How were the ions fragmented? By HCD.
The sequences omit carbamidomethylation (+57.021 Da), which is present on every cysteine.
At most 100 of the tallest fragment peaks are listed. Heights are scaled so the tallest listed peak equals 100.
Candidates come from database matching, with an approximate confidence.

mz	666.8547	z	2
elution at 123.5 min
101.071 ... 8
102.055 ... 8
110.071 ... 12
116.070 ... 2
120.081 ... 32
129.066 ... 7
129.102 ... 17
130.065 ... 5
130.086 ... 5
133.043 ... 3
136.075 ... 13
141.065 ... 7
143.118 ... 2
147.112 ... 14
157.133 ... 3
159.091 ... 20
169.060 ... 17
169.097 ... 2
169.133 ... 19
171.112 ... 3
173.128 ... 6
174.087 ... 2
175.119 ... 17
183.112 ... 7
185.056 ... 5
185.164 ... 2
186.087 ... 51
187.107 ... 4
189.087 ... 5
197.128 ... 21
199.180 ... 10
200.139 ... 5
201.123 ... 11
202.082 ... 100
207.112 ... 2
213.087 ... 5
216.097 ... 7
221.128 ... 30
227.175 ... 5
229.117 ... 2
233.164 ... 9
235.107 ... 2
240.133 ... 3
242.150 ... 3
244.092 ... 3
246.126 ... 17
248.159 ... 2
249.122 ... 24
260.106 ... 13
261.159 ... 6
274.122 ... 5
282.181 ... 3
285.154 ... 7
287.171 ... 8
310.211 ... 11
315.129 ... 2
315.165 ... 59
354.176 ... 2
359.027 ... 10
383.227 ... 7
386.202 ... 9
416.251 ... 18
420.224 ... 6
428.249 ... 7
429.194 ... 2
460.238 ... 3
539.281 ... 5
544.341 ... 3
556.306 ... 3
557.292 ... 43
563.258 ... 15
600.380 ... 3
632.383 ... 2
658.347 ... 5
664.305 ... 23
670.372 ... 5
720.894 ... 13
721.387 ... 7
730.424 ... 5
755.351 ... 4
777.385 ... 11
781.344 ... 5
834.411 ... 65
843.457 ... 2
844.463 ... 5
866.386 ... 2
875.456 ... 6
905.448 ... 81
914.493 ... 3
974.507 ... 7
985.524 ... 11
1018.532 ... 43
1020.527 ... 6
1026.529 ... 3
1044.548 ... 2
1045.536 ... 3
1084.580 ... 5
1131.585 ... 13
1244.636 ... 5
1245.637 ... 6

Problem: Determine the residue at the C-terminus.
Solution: Arginine (R).

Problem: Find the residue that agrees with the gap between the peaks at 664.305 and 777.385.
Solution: The spacing of 113.080 matches leucine or isoleucine (L/I), whose residue mass is 113.084.

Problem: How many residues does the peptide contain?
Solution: Number of residues: 13.

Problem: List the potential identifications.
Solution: {"SNIIAGITGMAER": "very strong, 99%"}

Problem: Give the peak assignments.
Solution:
102.06	immonium E
174.09	a2
175.12	y1
185.06	b2-17
202.08	b2
242.15	int(IAG)
260.11	int(GMA)
287.17	a3
315.17	b3
428.25	b4
539.28	b6-17
556.31	b6
563.26	y5
664.31	y6
777.39	y7
834.41	y8
905.45	y9
1018.53	y10

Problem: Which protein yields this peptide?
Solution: Fatty acid CoA ligase Acsl3 (ACSL3, O95573), residues 302 to 314.

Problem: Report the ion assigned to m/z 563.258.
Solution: The ion observed at m/z 563.258 is y5. It represents the last 5 residues (GMAER), charge 1+.

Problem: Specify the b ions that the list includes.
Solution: b2, b3, b4 and b6.

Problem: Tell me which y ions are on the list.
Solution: y1, y5, y6, y7, y8, y9 and y10.